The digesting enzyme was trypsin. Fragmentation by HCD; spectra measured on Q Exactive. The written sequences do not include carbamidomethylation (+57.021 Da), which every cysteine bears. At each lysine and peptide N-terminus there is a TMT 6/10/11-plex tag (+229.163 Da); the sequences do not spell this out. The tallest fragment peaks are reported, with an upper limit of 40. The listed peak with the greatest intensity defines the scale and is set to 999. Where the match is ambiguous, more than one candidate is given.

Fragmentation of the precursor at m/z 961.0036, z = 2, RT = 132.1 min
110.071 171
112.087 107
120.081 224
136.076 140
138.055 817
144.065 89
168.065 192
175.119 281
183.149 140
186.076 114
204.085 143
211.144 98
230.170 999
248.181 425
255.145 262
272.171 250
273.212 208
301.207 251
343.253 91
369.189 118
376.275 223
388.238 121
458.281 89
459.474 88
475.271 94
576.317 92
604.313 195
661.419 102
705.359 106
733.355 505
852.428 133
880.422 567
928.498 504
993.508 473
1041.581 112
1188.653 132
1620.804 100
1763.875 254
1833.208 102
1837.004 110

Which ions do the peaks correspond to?
| m/z | ion |
|---|---|
| 112.087 | Imm-R-NH3 |
| 120.081 | Imm-F |
| 175.119 | y1 |
| 183.149 | internal IP-CO |
| 211.144 | internal IP |
| 230.170 | whole tag |
| 255.145 | y2-NH3 |
| 272.171 | y2 |
| 273.212 | a1 |
| 301.207 | b1 |
| 369.189 | y3-NH3 |
| 388.238 | b2 |
| 475.271 | b3 |
| 576.317 | a4 |
| 604.313 | b4 |
| 705.359 | a5 |
| 733.355 | b5 |
| 852.428 | a6 |
| 880.422 | b6 |
| 928.498 | y8 |
| 993.508 | b7 |
| 1041.581 | y9 |
| 1188.653 | y10 |
| 1620.804 | y14 |

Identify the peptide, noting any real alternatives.
ASSEEFIPIFANNPR (prob. 99%)

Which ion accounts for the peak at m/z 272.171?
m/z 272.171 is labelled y2, which refers to the last 2 residues (PR), charge 1+.

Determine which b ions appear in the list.
b1, b2, b3, b4, b5, b6 and b7.